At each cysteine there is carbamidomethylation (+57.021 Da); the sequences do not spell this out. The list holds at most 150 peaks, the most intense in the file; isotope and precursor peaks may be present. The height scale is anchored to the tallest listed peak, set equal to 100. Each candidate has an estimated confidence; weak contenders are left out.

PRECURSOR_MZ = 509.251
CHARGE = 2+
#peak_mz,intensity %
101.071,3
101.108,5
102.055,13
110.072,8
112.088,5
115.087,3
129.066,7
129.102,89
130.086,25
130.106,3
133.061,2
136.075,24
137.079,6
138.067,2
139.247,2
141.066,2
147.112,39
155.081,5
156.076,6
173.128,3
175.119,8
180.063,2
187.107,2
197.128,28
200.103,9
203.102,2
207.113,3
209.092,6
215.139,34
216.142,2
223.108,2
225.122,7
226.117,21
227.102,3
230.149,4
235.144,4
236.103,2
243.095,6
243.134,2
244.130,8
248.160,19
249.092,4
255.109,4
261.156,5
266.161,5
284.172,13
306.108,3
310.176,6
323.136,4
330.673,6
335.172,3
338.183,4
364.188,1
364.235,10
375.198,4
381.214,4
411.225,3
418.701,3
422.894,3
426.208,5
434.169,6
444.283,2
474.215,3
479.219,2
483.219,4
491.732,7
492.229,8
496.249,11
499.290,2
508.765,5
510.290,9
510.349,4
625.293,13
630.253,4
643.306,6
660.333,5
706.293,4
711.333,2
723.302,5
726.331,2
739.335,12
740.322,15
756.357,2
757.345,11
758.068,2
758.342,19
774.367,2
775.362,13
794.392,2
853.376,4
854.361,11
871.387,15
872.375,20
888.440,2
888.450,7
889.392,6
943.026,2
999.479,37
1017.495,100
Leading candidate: ELDRENNK
Certainty: 0.99
Elemental formula: C40H68N14O17
Matched intensity: 54%
Stretches of unproven order: R4-E5
Identified fragments: 101.108 Imm-K | 102.055 a1 | 112.088 Imm-R-NH3 | 129.102 y1-H2O | 130.086 y1-NH3 | 130.106 y1-H2O isotope | 147.112 y1 | 215.139 a2 | 216.142 a2 isotope | 225.122 b2-H2O | 243.134 b2 | 244.130 y2-NH3 | 261.156 y2 | 330.673 y5++ | 375.198 y3 | 496.249 b4-H2O | 625.293 b5-H2O | 643.306 b5 | 660.333 y5 | 739.335 b6-H2O | 740.322 b6-NH3 | 757.345 b6 | 758.342 y6-NH3 | 775.362 y6 | 853.376 b7-H2O | 854.361 b7-NH3 | 871.387 b7 | 888.450 y7 | 1017.495 precursor

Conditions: Enzyme: trypsin. Tandem mass spectra were obtained on Q Exactive. Fragment peaks have been charge-reduced to 1+ wherever their charge could be determined.